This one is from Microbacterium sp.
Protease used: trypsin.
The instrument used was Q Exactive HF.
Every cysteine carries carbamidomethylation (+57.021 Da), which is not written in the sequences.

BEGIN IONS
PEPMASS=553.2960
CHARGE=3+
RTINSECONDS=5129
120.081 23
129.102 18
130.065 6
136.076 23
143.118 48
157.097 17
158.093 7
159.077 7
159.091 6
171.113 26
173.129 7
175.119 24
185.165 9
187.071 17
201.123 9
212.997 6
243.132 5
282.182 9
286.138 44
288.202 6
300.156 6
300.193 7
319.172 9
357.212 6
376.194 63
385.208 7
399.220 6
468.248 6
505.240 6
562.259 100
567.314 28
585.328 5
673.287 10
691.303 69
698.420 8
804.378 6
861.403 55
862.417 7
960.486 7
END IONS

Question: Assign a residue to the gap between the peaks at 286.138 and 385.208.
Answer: The gap comes to 99.070. The residue that fits is valine (V), residue mass 99.068.

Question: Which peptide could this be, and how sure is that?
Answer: VGEVLSLVGLEGEGGSR - 0.99

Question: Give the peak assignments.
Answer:
* 175.119 = y1
* 319.172 = y3
* 376.194 = y4
* 505.240 = y5
* 562.259 = y6
* 691.303 = y7
* 804.378 = y8
* 861.403 = y9
* 960.486 = y10
* 157.097 = b2
* 286.138 = b3
* 385.208 = b4
* 585.328 = b6
* 698.420 = b7
* 158.093 = y1-NH3
* 673.287 = y7-H2O
* 567.314 = b6-H2O
* 129.102 = a2
* 357.212 = a4
* 143.118 = GL-CO internal
* 159.077 = GE-CO internal
* 171.113 = GL internal
* 173.129 = LS-CO internal
* 187.071 = GE internal
* 201.123 = LS internal
* 243.132 = LE internal
* 282.182 = VLS-H2O internal
* 300.156 = GLE internal
* 300.193 = VLS internal

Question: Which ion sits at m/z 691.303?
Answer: The ion y7 gives the peak at m/z 691.303; it corresponds to the last 7 residues (EGEGGSR), charge 1+.

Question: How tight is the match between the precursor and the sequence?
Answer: From the calculated m/z, 553.2967, an error of -1.3 ppm follows.